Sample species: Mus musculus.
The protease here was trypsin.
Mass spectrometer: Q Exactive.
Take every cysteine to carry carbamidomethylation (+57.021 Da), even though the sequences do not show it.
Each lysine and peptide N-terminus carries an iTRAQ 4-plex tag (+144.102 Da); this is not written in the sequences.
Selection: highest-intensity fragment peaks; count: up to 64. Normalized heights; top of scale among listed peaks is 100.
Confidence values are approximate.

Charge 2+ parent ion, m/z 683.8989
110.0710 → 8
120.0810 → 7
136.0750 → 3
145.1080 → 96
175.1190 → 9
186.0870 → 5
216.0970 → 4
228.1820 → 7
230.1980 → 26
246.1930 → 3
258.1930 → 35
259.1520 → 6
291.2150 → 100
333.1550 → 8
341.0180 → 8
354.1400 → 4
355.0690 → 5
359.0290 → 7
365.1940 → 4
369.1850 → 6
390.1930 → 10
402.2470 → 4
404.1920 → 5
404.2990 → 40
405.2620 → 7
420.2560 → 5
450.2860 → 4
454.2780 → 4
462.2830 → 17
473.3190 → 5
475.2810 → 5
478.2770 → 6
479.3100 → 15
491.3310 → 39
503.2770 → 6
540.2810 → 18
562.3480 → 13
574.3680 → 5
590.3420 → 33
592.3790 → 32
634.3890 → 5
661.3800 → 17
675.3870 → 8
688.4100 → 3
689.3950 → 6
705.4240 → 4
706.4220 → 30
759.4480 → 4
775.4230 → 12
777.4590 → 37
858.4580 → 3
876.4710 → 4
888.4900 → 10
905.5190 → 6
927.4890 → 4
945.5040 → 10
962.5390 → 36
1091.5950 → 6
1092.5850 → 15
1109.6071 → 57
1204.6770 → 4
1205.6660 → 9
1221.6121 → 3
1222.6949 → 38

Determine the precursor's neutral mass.
From (m/z − 1.00728) × 2 we get 1365.783 Da.

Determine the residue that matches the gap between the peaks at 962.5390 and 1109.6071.
Gap 147.0681: phenylalanine (F), residue mass 147.0684.

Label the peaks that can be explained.
y1 +K (291.2150), y2 +L (404.2990), y3 +S (491.3310), y4 +T (592.3790), y5 +N (706.4220), y6 +A (777.4590), y7 +Q (905.5190), y8 +G (962.5390), y9 +F (1109.6071), b1 +I (258.1930), b2 +F (405.2620), b3 +G (462.2830), b4 +Q (590.3420), b5 +A (661.3800), b6 +N (775.4230), b7 +T (876.4710), y3-H2O (473.3190), y4-H2O (574.3680), y5-H2O (688.4100), y5-NH3 (689.3950), y6-H2O (759.4480), y7-NH3 (888.4900), y9-H2O (1091.5950), y9-NH3 (1092.5850), b7-H2O (858.4580), a1 (230.1980), a4 (562.3480), p-NH3++ (675.3870), int. GQ (186.0870), int. NT (216.0970), int. FGQ (333.1550), int. FGQA (404.1920), immonium F (120.0810), intact tag (145.1080)

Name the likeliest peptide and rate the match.
IFGQANTSLK
ID confidence: firm